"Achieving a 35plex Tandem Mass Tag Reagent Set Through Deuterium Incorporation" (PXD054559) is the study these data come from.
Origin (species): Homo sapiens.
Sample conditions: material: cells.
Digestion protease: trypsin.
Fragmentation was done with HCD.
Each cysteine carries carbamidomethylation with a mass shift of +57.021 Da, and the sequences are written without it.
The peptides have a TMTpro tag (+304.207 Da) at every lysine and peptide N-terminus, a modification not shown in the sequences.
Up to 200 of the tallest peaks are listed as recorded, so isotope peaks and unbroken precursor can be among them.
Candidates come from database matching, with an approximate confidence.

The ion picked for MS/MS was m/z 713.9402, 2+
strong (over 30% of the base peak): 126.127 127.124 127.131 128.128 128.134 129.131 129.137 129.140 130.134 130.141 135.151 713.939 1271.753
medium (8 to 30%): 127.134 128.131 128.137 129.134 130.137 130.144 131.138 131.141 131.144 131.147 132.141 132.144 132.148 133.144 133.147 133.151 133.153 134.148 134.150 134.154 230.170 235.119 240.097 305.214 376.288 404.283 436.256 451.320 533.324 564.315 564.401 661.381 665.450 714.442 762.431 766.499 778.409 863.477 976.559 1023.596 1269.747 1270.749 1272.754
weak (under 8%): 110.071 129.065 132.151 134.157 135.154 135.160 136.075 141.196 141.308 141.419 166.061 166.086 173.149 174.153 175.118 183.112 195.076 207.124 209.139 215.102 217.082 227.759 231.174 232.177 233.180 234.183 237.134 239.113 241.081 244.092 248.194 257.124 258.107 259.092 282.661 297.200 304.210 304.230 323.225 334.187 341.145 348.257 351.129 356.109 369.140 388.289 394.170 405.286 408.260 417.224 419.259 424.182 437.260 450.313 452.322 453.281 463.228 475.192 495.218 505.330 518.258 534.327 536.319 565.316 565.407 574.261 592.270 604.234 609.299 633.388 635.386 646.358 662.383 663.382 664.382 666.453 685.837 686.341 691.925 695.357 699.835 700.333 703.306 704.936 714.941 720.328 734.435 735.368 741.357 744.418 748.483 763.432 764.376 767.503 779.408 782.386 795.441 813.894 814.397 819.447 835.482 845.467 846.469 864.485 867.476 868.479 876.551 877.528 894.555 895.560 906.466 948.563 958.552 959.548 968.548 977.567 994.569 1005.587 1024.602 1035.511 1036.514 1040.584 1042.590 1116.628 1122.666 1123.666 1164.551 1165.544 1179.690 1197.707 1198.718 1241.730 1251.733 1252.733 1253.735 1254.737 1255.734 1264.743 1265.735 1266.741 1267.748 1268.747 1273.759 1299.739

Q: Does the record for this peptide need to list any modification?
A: None to report.

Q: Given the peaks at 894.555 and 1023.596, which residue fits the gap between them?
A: The gap comes to 129.041. The residue that fits is glutamate (E), residue mass 129.043.

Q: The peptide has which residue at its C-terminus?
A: K = lysine.

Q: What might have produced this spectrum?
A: VEQTTLK (very high)

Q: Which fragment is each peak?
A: 128.134 = tag reporter, 129.131 = tag reporter, 127.124 = tag reporter, 129.137 = tag reporter, 127.131 = tag reporter, 130.141 = tag reporter, 130.134 = tag reporter, 128.128 = tag reporter, 713.939 = precursor++, 126.127 = tag reporter, 135.151 = tag reporter, 129.140 = tag reporter, 451.320 = y1, 130.144 = tag reporter, 131.147 = tag reporter, 128.137 = tag reporter, 404.283 = b1, 714.442 = precursor++ M+1, 130.137 = tag reporter, 128.131 = tag reporter, 131.141 = tag reporter, 134.148 = tag reporter, 305.214 = whole tag, 133.144 = tag reporter, 132.141 = tag reporter, 134.154 = tag reporter, 132.148 = tag reporter, 127.134 = tag reporter, 129.134 = tag reporter, 533.324 = b2, 131.138 = tag reporter, 131.144 = tag reporter, 376.288 = a1, 661.381 = b3, 863.477 = b5, 133.151 = tag reporter, 665.450 = y3, 1023.596 = y6, 132.144 = tag reporter, 564.401 = y2, 766.499 = y4, 762.431 = b4, 134.150 = tag reporter, 133.147 = tag reporter, 133.153 = tag reporter, 976.559 = b6, 135.160 = tag reporter, 134.157 = tag reporter, 845.467 = b5-H2O, 132.151 = tag reporter, 894.555 = y5, 958.552 = b6-H2O, 135.154 = tag reporter, 1024.602 = y6 M+1, 864.485 = b5 M+1, 1005.587 = y6-H2O, 662.383 = b3 M+1, 977.567 = b6 M+1, 948.563 = a6, 405.286 = b1 M+1, 763.432 = b4 M+1, 877.528 = y5-NH3, 846.469 = b5-H2O M+1, 452.322 = y1 M+1, 505.330 = a2, 704.936 = precursor-H2O++, 835.482 = a5, 633.388 = a3, 767.503 = y4 M+1, 744.418 = b4-H2O, 895.560 = y5 M+1, 666.453 = y3 M+1, 734.435 = a4, 534.327 = b2 M+1, 565.407 = y2 M+1, 748.483 = y4-H2O, 714.941 = precursor++ M+2, 959.548 = b6-H2O M+1, 876.551 = y5-H2O